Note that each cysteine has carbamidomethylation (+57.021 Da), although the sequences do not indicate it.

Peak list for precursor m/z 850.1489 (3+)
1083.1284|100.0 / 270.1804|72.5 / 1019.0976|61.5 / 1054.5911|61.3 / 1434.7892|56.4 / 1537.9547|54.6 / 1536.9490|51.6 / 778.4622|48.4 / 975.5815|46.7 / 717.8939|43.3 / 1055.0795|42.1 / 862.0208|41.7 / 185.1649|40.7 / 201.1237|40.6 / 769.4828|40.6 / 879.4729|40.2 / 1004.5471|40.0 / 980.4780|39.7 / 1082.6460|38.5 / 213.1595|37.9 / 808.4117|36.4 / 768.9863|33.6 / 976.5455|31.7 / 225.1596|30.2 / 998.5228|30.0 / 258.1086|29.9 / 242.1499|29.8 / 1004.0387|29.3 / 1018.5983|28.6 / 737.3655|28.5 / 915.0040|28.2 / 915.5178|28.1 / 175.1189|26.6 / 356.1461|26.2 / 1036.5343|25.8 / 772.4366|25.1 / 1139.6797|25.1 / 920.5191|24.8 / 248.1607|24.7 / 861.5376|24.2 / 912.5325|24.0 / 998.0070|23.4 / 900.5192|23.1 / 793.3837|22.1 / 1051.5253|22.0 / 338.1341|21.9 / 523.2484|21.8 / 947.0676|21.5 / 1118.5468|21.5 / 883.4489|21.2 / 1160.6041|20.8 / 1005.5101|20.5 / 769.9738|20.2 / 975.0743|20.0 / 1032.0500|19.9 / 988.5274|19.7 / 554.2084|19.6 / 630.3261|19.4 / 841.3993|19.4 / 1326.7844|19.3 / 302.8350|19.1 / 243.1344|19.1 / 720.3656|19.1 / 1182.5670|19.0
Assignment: VLIDGVLQYLPFQAAGGKIQVYR, 0.90
Mods: none; Molecular formula: C120H190N30O31; Calculated monoisotopic mass: 2547.4213 Da; Error: +1.4 ppm; Intensity explained: 16%; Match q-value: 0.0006; Species: Mus musculus; Residues the ladder does not order: V1-L2, I3-D4, G5-V6, L7-L10, P11-A15, G16-Y22
Fragment ions:
  175.1189 y1
  185.1649 a2
  213.1595 b2
  717.8939 y13^2+
  920.5191 y8
  976.5455 y17^2+
  1054.5911 y19^2+
  1434.7892 y13

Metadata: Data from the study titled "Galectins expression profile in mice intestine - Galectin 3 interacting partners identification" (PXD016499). Sampled organism(s): Mus musculus. Sample details: strain: C57BL/6; material: jejunum enterocytes. Digestion: trypsin. Peptide fragmentation: HCD.